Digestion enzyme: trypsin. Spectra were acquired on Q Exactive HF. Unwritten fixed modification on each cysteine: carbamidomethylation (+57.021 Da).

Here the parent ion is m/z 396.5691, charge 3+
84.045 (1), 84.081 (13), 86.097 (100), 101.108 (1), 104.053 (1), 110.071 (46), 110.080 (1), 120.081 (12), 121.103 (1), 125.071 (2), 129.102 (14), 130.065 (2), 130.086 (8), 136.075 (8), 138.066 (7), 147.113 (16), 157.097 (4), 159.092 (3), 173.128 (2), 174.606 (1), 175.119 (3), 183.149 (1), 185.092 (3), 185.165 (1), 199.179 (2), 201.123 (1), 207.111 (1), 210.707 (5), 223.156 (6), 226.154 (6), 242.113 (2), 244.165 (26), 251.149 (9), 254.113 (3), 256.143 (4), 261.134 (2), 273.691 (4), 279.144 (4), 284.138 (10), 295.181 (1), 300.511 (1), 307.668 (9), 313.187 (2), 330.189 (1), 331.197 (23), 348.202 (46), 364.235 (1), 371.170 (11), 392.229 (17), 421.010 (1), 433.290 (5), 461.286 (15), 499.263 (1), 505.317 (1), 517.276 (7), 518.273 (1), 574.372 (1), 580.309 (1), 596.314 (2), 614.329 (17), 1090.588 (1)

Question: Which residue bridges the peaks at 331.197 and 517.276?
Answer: Gap: 186.079 | Match: tryptophan (W) | Residue mass: 186.079

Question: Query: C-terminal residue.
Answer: Lysine (K)

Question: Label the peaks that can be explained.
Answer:
y1 +K: 147.113
y2 +P: 244.165
y3 +S: 331.197
y4 +W: 517.276
y5 +P: 614.329
y5 2+: 307.668
b3 +PLH: 348.202
b3 2+: 174.606
b4 +I: 461.286
b5 +L: 574.372
y1-H2O: 129.102
y1-NH3: 130.086
y2-H2O: 226.154
y3-H2O: 313.187
y3-H2O 2+: 157.097
y4-H2O: 499.263
y5-H2O: 596.314
b3-H2O: 330.189
a2: 183.149
a4: 433.290
internal-SP: 185.092
internal-LH-CO: 223.156
internal-LH: 251.149
internal-PW-CO: 256.143
internal-PW: 284.138
internal-LHI: 364.235
internal-PWS: 371.170
imm. K-NH3: 84.081
imm. L/I: 86.097
imm. K: 101.108
imm. H: 110.071
imm. W: 159.092

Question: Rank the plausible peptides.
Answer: PLHILPWSPK
Chance of being right: 0.99

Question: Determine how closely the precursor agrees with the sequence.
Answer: Taking 396.5694 as the calculated m/z, the error equals -0.7 ppm.